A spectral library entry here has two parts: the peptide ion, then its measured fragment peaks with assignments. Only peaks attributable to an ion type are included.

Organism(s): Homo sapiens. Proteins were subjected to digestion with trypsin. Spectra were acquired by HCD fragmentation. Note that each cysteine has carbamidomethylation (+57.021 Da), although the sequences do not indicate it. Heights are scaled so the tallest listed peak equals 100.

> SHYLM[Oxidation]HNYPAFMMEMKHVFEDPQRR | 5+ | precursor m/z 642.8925
110.071 = 13 (H immonium)
120.080 = 24 (F immonium)
136.075 = 10 (Y immonium)
141.101 = 8 (PA-28 internal)
169.096 = 11 (PA internal)
175.118 = 16 (y1)
207.086 = 4 (b2-18)
225.096 = 42 (b2)
237.133 = 5 (HV internal)
270.154 = 7 (y4-17^2)
278.667 = 100 (y4^2)
316.163 = 14 (PAF internal)
382.215 = 4 (PQR internal)
388.160 = 10 (b3)
450.191 = 20 (b7^2)
474.238 = 5 (y7^2)
501.244 = 4 (b4)
523.772 = 5 (y8^2)
531.724 = 6 (b8^2)
539.306 = 4 (y4-17)
556.328 = 30 (y4)
592.299 = 12 (y9^2)
615.766 = 4 (b10^2)
616.271 = 5 (b10^2+i)
648.276 = 5 (b5)
656.344 = 4 (y10^2)
689.304 = 6 (b11^2)
717.006 = 8 (y17^3)
721.863 = 6 (y11^2)
722.368 = 7 (y11^2+i)
786.386 = 9 (y12^2)
851.904 = 13 (y13^2)
917.423 = 9 (y14^2)
990.961 = 8 (y15^2)
991.459 = 12 (y15^2+i)
998.439 = 5 (b8-64)
1026.473 = 6 (y16^2)
1075.002 = 4 (y17^2)
Certainty: high